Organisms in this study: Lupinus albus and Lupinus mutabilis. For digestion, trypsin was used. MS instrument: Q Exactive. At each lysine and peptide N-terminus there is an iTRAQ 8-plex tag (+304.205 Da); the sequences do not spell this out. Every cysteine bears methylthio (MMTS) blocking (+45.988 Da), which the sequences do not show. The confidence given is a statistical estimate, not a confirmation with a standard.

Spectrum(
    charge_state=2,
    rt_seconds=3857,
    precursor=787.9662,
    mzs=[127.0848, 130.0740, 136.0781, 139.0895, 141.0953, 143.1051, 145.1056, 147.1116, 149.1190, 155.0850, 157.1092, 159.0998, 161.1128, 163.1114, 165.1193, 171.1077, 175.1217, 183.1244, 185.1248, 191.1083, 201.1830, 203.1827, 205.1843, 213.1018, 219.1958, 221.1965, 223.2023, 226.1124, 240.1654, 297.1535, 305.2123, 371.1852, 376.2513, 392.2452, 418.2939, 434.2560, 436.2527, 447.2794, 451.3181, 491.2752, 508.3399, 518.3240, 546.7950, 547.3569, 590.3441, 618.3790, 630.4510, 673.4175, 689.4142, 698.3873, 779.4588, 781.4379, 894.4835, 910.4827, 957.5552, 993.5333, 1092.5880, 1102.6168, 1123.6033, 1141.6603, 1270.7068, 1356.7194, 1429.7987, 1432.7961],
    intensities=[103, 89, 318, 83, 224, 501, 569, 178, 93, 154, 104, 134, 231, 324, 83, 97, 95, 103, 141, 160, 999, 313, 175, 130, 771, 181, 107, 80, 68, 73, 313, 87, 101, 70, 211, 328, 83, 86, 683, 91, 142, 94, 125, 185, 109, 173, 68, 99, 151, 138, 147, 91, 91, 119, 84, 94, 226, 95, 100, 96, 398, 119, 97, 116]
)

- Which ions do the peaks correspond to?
  * 451.3181 = y1 +K
* 957.5552 = y5
* 434.2560 = b1 +E
* 618.3790 = b3 +LA
* 781.4379 = b4 +Y
* 910.4827 = b5 +E
* 779.4588 = parent-17(2+)
* 136.0781 = imm Y
* 305.2123 = tag ion

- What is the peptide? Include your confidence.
  ELAYETIK
Confidence: high

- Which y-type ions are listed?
  y1 and y5.

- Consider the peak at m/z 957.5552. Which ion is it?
  The ion y5 gives the peak at m/z 957.5552; it corresponds to the last 5 residues (YETIK), charge 1+.

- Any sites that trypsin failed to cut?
  No missed cleavages.

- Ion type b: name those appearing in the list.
  b1, b3, b4 and b5.